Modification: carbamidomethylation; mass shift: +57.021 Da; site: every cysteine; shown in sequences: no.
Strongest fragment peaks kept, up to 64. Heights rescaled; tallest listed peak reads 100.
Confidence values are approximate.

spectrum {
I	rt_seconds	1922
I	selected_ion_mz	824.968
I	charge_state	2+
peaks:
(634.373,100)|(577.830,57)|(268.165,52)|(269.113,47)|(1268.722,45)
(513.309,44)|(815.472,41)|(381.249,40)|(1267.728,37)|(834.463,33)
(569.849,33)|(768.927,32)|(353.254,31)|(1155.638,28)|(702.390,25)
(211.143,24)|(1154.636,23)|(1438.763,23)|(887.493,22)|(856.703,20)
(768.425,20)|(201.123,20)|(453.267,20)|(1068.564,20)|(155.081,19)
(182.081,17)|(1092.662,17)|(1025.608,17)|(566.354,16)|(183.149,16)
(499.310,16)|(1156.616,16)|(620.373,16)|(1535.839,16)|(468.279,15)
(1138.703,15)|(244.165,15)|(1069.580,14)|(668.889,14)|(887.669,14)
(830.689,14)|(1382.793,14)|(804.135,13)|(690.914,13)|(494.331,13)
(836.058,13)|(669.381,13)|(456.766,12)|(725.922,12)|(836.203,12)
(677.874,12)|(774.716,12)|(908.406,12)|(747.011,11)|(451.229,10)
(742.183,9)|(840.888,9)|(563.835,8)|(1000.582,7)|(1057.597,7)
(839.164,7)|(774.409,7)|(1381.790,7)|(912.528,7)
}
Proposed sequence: IPGLLSPHPLLQ(+0.98)LSY (prob. 0.99)
Mods: deamidation on Q12; Chemical formula: C79H125N17O21; Share of listed intensity explained: 62%; Bonds covered: 13 of 14; Organism: Homo sapiens; Observed mass: 1647.921 Da
Explained peaks:
ion	m/z
int(PG)	155.081
y1	182.081
a2	183.149
int(LS)	201.123
b2	211.143
b3	268.165
y2	269.113
a4	353.254
b4	381.249
int(PLLQ(+0.98))	453.267
b9++	456.766
int(PGLLS)	468.279
b5	494.331
b10++	513.309
int(PLLQ(+0.98)L)	566.354
b11++	569.849
b12++	634.373
b13++	690.914
b14-NH3++	725.922
y14++	768.425
y14++ isotope	768.927
b8	815.472
y7	834.463
b9	912.528
b10	1025.608
y9	1068.564
b11	1138.703
b12	1267.728
b12 isotope	1268.722
y12	1381.790
y14	1535.839

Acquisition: Species sampled: Homo sapiens. Sample details: run type: fraction series; strain: HEK293; material: cells; fraction: 19. Tandem mass spectra were obtained by HCD.